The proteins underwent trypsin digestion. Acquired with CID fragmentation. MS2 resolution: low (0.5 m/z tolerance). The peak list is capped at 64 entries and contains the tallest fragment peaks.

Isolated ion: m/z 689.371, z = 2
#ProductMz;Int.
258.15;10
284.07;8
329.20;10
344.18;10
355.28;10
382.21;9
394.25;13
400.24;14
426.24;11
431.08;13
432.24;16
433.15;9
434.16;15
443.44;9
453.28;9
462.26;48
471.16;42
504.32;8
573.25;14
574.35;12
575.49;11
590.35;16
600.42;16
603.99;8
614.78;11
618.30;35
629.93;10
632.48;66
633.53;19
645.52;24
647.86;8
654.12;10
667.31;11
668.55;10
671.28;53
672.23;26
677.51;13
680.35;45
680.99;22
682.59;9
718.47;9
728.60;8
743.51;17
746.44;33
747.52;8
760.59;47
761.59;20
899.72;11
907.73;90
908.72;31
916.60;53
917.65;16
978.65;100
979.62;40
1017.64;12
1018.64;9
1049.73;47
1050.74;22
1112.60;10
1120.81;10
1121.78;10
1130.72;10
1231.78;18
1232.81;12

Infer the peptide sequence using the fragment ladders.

The neutral mass of the precursor (m/z 689.371, 2+) is 1376.727 Da.

y series (read from the C-terminus; start 19.018, water plus a proton):
y? 462.26: +443.24 = a stretch of undetermined residues
y? 632.48: +170.22 = a gap consistent with A + V, or G + L/I
y? 760.59: +128.11 = K/Q
y? 907.73: +147.14 = F
y? 978.65: +70.92 = A
y? 1049.73: +71.08 = A
y? 1120.81: +71.08 = A
From the final y ion to the whole peptide (MH+): 256.92 = a gap consistent with A + W, or E + K/Q, or R + T

b series from the N-terminal end, starting value H+ (1.007):
b? 258.15: +257.14 = a gap consistent with A + W, or E + K/Q, or R + T
b? 329.20: +71.05 = A
b? 400.24: +71.04 = A
b? 471.16: +70.92 = A
b? 618.30: +147.14 = F
b? 746.44: +128.14 = K/Q
b? 916.60: +170.16 = a gap consistent with A + V, or G + L/I
b? 1017.64: +101.04 = T
b? 1130.72: +113.08 = L/I
b? 1231.78: +101.06 = T
From the end of the b ladder to the whole peptide (MH+, less water): 127.94 = K/Q

Putting the steps together: (257.14 Da)AAAF(K/Q)(170.16 Da)TLT(K/Q). This is not a full sequence. Leu and Ile weigh the same, so both are written L.

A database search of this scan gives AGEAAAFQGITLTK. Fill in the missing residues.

257.14: AGE, 257.101 by calculation
170.16: GI, 170.106 by calculation
The peptide's calculated mass is 1376.730 Da.

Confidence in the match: firm
What each peak is:
462.26 y4
632.48 y6
760.59 y7
907.73 y8
978.65 y9
1049.73 y10
1120.81 y11
654.12 y13++
258.15 b3
329.20 b4
400.24 b5
471.16 b6
618.30 b7
746.44 b8
916.60 b10
1017.64 b11
1130.72 b12
1231.78 b13
743.51 y7-NH3
382.21 b5-H2O
453.28 b6-H2O
600.42 b7-H2O
1112.60 b12-H2O
443.44 a6
680.35 precursor-H2O++
633.53 y6 isotope
747.52 b8 isotope
761.59 y7 isotope
908.72 y8 isotope
917.65 b10 isotope
979.62 y9 isotope
1018.64 b11 isotope
1050.74 y10 isotope
1232.81 b13 isotope